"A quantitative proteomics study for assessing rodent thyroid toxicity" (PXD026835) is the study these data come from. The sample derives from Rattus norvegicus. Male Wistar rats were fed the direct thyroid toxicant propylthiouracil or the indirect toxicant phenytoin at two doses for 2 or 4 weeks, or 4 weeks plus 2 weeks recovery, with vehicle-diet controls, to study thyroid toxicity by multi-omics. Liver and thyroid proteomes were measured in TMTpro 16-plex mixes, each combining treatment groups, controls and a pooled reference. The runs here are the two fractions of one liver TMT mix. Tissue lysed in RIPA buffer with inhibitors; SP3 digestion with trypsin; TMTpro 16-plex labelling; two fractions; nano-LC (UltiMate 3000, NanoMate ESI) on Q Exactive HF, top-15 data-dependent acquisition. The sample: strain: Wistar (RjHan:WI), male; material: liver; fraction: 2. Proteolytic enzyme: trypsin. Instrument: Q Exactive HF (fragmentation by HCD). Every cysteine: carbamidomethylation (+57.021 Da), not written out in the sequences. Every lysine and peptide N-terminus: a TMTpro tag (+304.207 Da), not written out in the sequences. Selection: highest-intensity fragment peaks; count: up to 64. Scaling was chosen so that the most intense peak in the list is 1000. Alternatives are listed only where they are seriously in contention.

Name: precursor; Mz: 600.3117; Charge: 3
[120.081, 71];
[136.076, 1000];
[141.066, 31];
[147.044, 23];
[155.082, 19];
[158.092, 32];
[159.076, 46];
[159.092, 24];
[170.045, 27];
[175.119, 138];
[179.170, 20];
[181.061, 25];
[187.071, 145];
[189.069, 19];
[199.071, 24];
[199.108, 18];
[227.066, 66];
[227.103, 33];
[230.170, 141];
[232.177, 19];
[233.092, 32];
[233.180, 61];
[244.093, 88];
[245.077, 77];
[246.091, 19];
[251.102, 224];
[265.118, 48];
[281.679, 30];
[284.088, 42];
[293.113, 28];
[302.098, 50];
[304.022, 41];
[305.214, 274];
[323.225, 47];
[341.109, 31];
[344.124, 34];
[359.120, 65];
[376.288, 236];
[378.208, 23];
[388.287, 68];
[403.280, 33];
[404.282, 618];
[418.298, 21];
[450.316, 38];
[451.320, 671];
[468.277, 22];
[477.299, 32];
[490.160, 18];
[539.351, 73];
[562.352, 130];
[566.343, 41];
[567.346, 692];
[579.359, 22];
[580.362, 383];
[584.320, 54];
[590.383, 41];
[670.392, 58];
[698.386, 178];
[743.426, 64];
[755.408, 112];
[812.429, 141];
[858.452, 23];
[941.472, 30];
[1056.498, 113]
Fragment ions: y1 +K 451.320 | y2 +E 580.362 | y3 +Y 743.426 | y4 +D 858.452 | b1 +V 404.282 | b2 +Y 567.346 | b3 +M 698.386 | b4 +G 755.408 | b5 +G 812.429 | b6 +E 941.472 | b7 +D 1056.498 | y2-H2O 562.352 | y2-H2O++ 281.679 | a1 376.288 | a2 539.351 | a3 670.392 | GE-CO internal 159.076 | GE internal 187.071 | MG internal 189.069 | ED-H2O internal 227.066 | GGE internal 244.093 | ED internal 245.077 | MGG internal 246.091 | YE-CO internal 265.118 | GED-H2O internal 284.088 | YE internal 293.113 | GED internal 302.098 | GGED internal 359.120 | immonium Y 136.076 | whole tag 305.214
Top hit: VYMGGEDYEK
Probability correct: 99%
Modified residues: only the fixed ones; Chemical formula: C68[13C]14H125N13[15N]4O25S; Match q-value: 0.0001; Measured neutral mass: 1797.913 Da